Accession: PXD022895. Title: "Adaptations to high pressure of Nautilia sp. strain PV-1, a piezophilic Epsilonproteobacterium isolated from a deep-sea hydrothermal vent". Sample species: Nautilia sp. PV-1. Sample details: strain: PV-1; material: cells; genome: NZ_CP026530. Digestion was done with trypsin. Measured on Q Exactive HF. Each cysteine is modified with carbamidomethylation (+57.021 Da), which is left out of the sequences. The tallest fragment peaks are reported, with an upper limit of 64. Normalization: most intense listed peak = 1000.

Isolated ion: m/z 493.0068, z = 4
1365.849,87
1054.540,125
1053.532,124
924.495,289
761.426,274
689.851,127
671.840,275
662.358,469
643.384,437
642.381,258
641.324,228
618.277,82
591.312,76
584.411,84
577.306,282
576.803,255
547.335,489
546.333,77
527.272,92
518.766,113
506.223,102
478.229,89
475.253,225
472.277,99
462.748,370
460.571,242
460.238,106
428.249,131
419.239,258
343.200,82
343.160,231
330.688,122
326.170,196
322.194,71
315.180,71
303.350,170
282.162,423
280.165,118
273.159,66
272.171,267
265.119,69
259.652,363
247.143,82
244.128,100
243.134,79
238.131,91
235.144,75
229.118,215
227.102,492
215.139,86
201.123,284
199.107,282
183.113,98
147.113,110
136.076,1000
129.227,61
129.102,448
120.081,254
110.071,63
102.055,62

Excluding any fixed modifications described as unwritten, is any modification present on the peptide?
No, none to report.

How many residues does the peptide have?
Residue count: 16.

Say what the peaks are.
272.171	y2
419.239	y3
547.335	y4
662.358	y5
761.426	y6
924.495	y7
462.748	y7^2+
1053.532	y8
527.272	y8^2+
576.803	y9^2+
641.324	y10^2+
689.851	y11^2+
460.238	y11^3+
428.249	b4
591.312	b5
199.107	internal-PE-CO
201.123	internal-EV-CO
227.102	internal-PE
229.118	internal-EV
244.128	internal-KD
326.170	internal-PEV
478.229	internal-KDAY
618.277	internal-PEVEY
102.055	imm(E)
120.081	imm(F)
136.076	imm(Y)
577.306	y9^2+ 13C
1054.540	y8 13C

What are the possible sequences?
{"LKDAYPEVEYVDKFPR": "99%"}